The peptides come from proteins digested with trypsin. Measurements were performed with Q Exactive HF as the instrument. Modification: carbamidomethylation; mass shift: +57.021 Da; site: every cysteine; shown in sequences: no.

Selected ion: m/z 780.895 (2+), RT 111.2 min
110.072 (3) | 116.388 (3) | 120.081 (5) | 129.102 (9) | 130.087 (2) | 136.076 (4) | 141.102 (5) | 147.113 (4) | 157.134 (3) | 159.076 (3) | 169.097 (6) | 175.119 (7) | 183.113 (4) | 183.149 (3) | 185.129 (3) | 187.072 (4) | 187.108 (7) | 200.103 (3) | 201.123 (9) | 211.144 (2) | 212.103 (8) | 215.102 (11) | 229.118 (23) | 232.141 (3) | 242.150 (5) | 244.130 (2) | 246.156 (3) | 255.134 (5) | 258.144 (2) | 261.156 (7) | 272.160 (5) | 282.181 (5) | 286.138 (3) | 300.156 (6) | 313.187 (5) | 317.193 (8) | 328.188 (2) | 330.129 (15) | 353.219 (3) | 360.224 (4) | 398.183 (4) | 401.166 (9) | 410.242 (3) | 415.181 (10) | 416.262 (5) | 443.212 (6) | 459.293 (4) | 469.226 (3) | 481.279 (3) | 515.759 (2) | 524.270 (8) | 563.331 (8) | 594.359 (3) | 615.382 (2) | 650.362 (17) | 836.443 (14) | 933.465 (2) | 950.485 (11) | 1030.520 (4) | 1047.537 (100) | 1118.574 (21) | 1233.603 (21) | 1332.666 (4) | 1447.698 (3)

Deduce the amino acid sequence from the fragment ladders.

The neutral mass is 1559.775 Da for the 2+ precursor at m/z 780.895.

Start at 19.018 (water plus a proton) and follow the y series from the C-terminus:
y1 175.119: +156.101 = R
y2 246.156: +71.037 = A
y3 317.193: +71.037 = A
y4 416.262: +99.069 = V
y5 563.331: +147.069 = F
y6 650.362: +87.031 = S
y7 836.443: +186.081 = W
y8 950.485: +114.042 = N
y9 1047.537: +97.052 = P
y10 1118.574: +71.037 = A
y11 1233.603: +115.029 = D
y12 1332.666: +99.063 = V
y13 1447.698: +115.032 = D
The gap from the last y ion to the whole peptide (MH+) is 113.08, which corresponds to L/I

The b ions, taken from the N-terminus, build up from a proton (1.007):
b2 229.118: +228.111 = a gap consistent with D + L/I, or E + V, or M + P
b3 328.188: +99.070 = V
b4 443.212: +115.024 = D

Match: IDVDAPNWSFVAAR, calculated mass 1559.773 Da. Caveat: nothing in these steps tells L from I.

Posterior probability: 0.99
Peak annotations: imm. F 120.081 | internal AP-CO 141.102 | internal DA-CO 159.076 | internal AP 169.097 | y1+ 175.119 | internal DA 187.072 | internal DV-CO 187.108 | a2+ 201.123 | internal PN 212.103 | internal DV 215.102 | b2+ 229.118 | internal VAA 242.150 | y2+ 246.156 | internal VDA 286.138 | y3+ 317.193 | b3+ 328.188 | internal DVD 330.129 | internal PNW 398.183 | internal DVDA 401.166 | y4+ 416.262 | b4+ 443.212 | y9-NH3++ 515.759 | y9++ 524.270 | y5+ 563.331 | y6+ 650.362 | y7+ 836.443 | y8-NH3+ 933.465 | y8+ 950.485 | y9-NH3+ 1030.520 | y9+ 1047.537 | y10+ 1118.574 | y11+ 1233.603 | y12+ 1332.666 | y13+ 1447.698